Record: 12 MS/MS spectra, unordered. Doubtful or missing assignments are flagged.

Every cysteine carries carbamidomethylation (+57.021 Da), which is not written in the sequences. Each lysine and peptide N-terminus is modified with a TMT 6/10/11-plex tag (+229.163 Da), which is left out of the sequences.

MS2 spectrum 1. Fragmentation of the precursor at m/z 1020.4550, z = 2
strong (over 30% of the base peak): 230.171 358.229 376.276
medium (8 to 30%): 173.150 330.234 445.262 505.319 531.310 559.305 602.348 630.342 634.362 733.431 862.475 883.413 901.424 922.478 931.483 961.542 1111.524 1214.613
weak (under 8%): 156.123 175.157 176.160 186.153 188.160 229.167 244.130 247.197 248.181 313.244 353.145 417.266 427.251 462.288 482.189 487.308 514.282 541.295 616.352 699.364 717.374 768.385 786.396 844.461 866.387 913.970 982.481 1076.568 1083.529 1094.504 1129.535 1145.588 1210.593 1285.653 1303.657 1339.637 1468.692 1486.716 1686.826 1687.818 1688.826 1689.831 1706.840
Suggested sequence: QSNAS(ph)S(ph)DVEVEEK, probability 99%
Bond coverage: 11 of 12
Peak identities:
mz,ion
230.171,tag ion
358.229,b1
376.276,y1
559.305,b3
505.319,y2
330.234,a1
634.362,y3
445.262,b2
630.342,b4
733.431,y4
961.542,y6
602.348,a4
862.475,y5
531.310,a3
616.352,y3-H2O
417.266,a2
699.364,b5-H3PO4
1076.568,y7
541.295,b3-H2O
487.308,y2-H2O
427.251,b2-H2O
1145.588,y8-H3PO4
844.461,y5-H2O

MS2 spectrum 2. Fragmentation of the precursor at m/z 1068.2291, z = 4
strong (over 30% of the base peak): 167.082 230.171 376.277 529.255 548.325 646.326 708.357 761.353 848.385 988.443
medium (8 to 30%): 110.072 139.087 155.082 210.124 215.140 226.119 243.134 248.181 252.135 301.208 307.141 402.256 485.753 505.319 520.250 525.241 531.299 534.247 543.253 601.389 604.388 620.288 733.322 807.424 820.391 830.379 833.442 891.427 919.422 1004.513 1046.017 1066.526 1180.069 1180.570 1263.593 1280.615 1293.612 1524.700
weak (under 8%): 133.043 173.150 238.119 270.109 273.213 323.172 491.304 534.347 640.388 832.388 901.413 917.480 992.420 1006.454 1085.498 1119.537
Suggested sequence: none found

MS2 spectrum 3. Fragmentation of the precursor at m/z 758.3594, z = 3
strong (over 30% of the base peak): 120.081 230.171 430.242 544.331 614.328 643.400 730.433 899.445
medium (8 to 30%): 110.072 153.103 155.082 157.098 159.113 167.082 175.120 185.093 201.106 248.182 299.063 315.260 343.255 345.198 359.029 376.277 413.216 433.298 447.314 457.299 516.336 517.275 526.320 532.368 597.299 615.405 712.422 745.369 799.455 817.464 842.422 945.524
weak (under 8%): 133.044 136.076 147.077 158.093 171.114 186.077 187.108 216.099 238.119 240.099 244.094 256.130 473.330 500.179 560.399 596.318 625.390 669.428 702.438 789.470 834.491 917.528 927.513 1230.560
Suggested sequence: INSVSSQFS(ph)DGPMPSPSAR, probability 99%
Bond coverage: 14 of 18
Peak identities:
mz,ion
614.328,y6
544.331,b3
230.171,tag ion
643.400,b4
120.081,immonium F
730.433,b5
899.445,y9
430.242,y4
615.405,a4
457.299,b2
175.120,y1
842.422,y8
413.216,y4-NH3
516.336,a3
343.255,b1
945.524,b7
712.422,b5-H2O
817.464,b6
517.275,y5
799.455,b6-H2O
185.093,internal PS
526.320,b3-H2O
159.113,internal SV-CO
157.098,internal PS-CO
315.260,a1
745.369,y7
155.082,internal GP
597.299,y6-NH3
167.082,internal PS-H2O
917.528,a7
596.318,y6-H2O
625.390,b4-H2O
927.513,b7-H2O
238.119,internal PSA-H2O
1230.560,y12-H3PO4
216.099,internal SQ
256.130,internal PSA
789.470,a6
702.438,a5
187.108,internal SV
158.093,y1-NH3

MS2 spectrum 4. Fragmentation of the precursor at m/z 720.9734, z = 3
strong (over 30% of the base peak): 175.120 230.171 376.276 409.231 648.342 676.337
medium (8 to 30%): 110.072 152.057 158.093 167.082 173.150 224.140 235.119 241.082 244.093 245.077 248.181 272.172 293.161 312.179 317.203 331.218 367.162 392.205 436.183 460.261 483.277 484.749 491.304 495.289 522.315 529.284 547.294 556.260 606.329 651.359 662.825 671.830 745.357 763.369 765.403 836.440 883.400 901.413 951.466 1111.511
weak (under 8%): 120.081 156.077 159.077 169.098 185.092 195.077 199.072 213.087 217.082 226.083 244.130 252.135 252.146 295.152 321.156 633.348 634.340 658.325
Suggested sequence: TESESS(ph)S(ph)LDANEIPHR, probability 85%; TESES(ph)S(ph)SLDANEIPHR, probability 5%
Too few site-determining ions to place the modification firmly.
Bond coverage: 13 of 15
Peak identities, assuming the first:
mz,ion
230.171,tag ion
676.337,b4
409.231,y3
175.120,y1
648.342,a4
547.294,b3
110.072,immonium H
460.261,b2
522.315,y4
392.205,y3-NH3
235.119,internal PH
763.369,b5
836.440,y7
765.403,y6
651.359,y5
951.466,y8
745.357,b5-H2O
331.218,b1
312.179,y2
158.093,y1-NH3
244.093,internal NE
529.284,b3-H2O
226.083,internal NE-H2O
658.325,b4-H2O
199.072,internal ES-H2O
295.152,y2-NH3
633.348,y5-H2O
217.082,internal ES

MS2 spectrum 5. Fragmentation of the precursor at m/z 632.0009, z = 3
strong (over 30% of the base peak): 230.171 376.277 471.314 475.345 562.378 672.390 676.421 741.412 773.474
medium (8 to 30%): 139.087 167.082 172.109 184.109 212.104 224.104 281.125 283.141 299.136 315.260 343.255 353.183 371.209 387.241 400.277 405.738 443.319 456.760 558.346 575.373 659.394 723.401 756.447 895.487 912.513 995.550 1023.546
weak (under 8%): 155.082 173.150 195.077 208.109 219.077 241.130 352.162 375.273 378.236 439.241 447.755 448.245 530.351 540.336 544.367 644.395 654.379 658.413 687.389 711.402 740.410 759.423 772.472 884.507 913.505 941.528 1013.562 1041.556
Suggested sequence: LGASNS(ph)PGQPNSVK, probability 99%
Bond coverage: 10 of 13
Peak identities:
mz,ion
376.277,y1
773.474,y5
741.412,b6-H3PO4
672.390,b5
562.378,y3
676.421,y4
230.171,tag ion
471.314,b3
475.345,y2
558.346,b4
212.104,internal PN
283.141,internal PGQ
1023.546,b9-H3PO4
895.487,b8-H3PO4
343.255,b1
400.277,b2
299.136,internal PNS
659.394,y4-NH3
387.241,y5(2+)
443.319,a3
281.125,internal PNS-H2O
184.109,internal PN-CO
315.260,a1
756.447,y5-NH3
530.351,a4
155.082,internal PG
540.336,b4-H2O
884.507,y6-NH3
544.367,y3-H2O
654.379,b5-H2O
644.395,a5
941.528,y7-NH3
378.236,y5-H2O(2+)
658.413,y4-H2O

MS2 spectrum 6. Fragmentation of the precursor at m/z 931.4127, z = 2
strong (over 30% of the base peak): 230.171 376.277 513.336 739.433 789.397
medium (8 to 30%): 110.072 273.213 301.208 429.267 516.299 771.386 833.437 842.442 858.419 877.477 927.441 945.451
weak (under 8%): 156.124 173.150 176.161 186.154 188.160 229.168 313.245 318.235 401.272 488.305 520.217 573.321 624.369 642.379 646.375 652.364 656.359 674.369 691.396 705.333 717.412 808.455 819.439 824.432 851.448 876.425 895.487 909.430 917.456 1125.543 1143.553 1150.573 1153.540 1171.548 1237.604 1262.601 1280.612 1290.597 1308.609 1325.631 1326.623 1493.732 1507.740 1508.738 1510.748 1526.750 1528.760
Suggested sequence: AQSGTDS(ph)S(ph)PEHK, probability 95%
Bond coverage: 10 of 11
Peak identities:
mz,ion
230.171,tag ion
789.397,b6
376.277,y1
513.336,y2
739.433,y4
301.208,b1
429.267,b2
273.213,a1
516.299,b3
110.072,immonium H
771.386,b6-H2O
858.419,b7-H3PO4
573.321,b4
401.272,a2
674.369,b5
488.305,a3
646.375,a5
808.455,y5-H3PO4
624.369,y3-H2O
642.379,y3
656.359,b5-H2O

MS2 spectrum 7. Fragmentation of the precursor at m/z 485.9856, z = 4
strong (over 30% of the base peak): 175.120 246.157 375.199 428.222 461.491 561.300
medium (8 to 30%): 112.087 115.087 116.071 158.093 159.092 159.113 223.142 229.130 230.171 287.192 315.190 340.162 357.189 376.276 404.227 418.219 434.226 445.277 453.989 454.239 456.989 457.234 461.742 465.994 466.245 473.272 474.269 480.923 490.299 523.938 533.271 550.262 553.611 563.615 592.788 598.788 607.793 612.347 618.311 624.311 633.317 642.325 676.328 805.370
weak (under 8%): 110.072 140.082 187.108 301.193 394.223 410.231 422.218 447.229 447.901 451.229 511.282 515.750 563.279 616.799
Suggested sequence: GWRPSS(ph)REDSVEAR, probability 65%; GWRPS(ph)SREDSVEAR, probability 35%
Too few site-determining ions to place the modification firmly.
Peak identities, assuming the first:
mz,ion
246.157,y2
561.300,y5
175.120,y1
375.199,y3
461.491,p-H3PO4(4+)
315.190,b3(2+)
230.171,tag ion
158.093,y1-NH3
473.272,b2
461.742,p-H3PO4(4+) isotope
112.087,immonium R-NH3
474.269,y4
607.793,y11-H3PO4(2+)
287.192,b1
229.130,y2-NH3
676.328,y6
612.347,b3-NH3
445.277,a2
159.092,immonium W
805.370,y7
357.189,y3-H2O
159.113,internal SV-CO
187.108,internal SV
515.750,y9-H3PO4(2+)

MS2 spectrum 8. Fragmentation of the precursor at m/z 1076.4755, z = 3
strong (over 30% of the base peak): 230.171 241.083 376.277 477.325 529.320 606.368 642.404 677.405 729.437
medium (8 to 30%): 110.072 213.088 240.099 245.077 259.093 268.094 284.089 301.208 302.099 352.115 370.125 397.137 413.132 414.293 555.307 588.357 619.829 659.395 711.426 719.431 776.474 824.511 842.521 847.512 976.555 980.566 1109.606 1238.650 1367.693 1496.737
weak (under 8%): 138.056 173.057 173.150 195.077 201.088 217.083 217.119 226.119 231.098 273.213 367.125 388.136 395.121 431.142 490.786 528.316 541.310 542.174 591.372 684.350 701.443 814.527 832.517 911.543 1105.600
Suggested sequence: ALDISLS(ph)S(ph)EEEEEGDEEEAVAETK, probability 99%
Bond coverage: 14 of 23
Peak identities:
mz,ion
529.320,b3
677.405,y4
230.171,tag ion
729.437,b5
477.325,y2
642.404,b4
376.277,y1
241.083,internal EE-H2O
606.368,y3
259.093,internal EE
776.474,y5
842.521,b6
847.512,y6
711.426,b5-H2O
301.208,b1
824.511,b6-H2O
414.293,b2
370.125,internal EEE-H2O
245.077,internal DE
213.088,internal ET-H2O
284.089,internal EGD-H2O
302.099,internal EGD
659.395,y4-H2O
976.555,y7
588.357,y3-H2O
201.088,internal EA
911.543,b7-H3PO4
388.136,internal EEE
231.098,internal ET
814.527,a6
1105.600,y8
217.083,internal DE-CO
701.443,a5
173.057,internal GD
273.213,a1
431.142,internal EEGD

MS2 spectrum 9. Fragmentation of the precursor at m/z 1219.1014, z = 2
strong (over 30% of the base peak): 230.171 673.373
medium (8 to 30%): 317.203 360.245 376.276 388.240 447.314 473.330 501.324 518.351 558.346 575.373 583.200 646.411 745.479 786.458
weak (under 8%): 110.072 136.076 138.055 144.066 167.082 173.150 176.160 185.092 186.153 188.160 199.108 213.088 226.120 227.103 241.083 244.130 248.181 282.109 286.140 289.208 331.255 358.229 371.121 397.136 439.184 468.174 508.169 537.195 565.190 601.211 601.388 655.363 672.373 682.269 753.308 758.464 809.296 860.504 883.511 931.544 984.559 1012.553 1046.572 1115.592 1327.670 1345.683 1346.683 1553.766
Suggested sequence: SALGDLPEPDS(ph)DADVAGAAK, probability 99%
Bond coverage: 17 of 19
Peak identities:
mz,ion
673.373,b5
230.171,tag ion
388.240,b2
376.276,y1
317.203,b1
575.373,y4
786.458,b6
447.314,y2
501.324,b3
360.245,a2
646.411,y5
745.479,y6
558.346,b4
473.330,a3
518.351,y3
289.208,a1
931.544,y8
1012.553,b8
758.464,a6
1327.670,y12-H3PO4
860.504,y7
227.103,internal PE
655.363,b5-H2O
213.088,internal PD
199.108,internal PE-CO
286.140,internal LGD
1115.592,y10-H3PO4
984.559,a8
883.511,b7
439.184,internal PEPD
185.092,internal PD-CO
1046.572,y9
1553.766,y14-H3PO4

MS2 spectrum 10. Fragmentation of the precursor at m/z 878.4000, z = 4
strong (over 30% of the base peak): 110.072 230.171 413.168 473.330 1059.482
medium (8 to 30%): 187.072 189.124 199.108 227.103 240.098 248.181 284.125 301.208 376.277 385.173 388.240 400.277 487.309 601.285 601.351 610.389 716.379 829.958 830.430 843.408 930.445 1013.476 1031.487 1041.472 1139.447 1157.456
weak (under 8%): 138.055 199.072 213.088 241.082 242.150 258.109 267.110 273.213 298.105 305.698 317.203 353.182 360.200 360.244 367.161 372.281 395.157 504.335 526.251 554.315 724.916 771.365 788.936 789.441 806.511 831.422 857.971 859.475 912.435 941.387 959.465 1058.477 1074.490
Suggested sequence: none found

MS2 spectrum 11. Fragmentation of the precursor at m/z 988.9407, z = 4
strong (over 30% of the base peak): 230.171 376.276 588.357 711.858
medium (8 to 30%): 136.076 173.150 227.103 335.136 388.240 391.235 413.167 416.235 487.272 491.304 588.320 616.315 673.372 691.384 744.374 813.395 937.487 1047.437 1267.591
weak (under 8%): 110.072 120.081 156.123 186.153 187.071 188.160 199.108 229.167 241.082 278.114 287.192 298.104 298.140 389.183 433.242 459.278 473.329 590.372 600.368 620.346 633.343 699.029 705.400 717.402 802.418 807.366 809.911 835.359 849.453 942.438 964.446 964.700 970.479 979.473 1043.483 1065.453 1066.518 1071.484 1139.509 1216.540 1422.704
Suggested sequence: GEAEQS(ph)EEEGEEEDKAEDAREEGYEPDK as its M+1 isotope, probability 99%
Bond coverage: 13 of 27
Peak identities:
mz,ion
230.171,tag ion
376.276,y1
588.357,y3
711.858,y10(2+)
616.315,b4
491.304,y2
416.235,b2
487.272,b3
136.076,immonium Y
388.240,a2
744.374,b5
588.320,a4
227.103,internal EP
937.487,y6
813.395,b6-H3PO4
673.372,internal EDKA
1216.540,b18-H3PO4(2+)
1066.518,y7
1071.484,b8-H3PO4
287.192,b1
459.278,a3
942.438,b7-H3PO4
717.402,y4
187.071,internal EG
699.029,y14(3+)
199.108,internal EP-CO
1422.704,y10

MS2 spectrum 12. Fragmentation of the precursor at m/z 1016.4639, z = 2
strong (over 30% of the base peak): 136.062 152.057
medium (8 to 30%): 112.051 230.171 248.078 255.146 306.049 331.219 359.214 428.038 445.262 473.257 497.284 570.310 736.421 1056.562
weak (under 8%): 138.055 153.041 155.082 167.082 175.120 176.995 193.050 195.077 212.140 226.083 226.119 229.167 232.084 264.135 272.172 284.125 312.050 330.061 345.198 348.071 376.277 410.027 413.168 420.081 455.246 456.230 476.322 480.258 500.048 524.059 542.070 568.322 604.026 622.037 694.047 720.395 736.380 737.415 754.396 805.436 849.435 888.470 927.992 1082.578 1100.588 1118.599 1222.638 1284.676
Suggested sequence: ENPPS(ph)PPTS(ph)PAAPQPR, probability 90%; ENPPSPPT(ph)S(ph)PAAPQPR, probability 5%
Too few site-determining ions to place the modification firmly.
Bond coverage: 7 of 15
Peak identities, assuming the first:
mz,ion
473.257,b2
230.171,tag ion
359.214,b1
497.284,y4
570.310,b3
255.146,y2-NH3
331.219,a1
445.262,a2
272.172,y2
1100.588,y11-H3PO4
568.322,y5
736.380,b5-H3PO4
456.230,b2-NH3
480.258,y4-NH3
175.120,y1
805.436,y8-H3PO4
455.246,b2-H2O

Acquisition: The sample was prepared from Mus musculus. The study examines signaling changes underlying beta-cell dysfunction in obese diabetic db/db mice and their recovery toward a normal phenotype when moved from a hyperglycemic to a euglycemic environment. Pancreatic islets from db/db and wild-type mice were profiled by TMT-based quantitative phosphoproteomics and sialylated N-glycopeptide proteomics.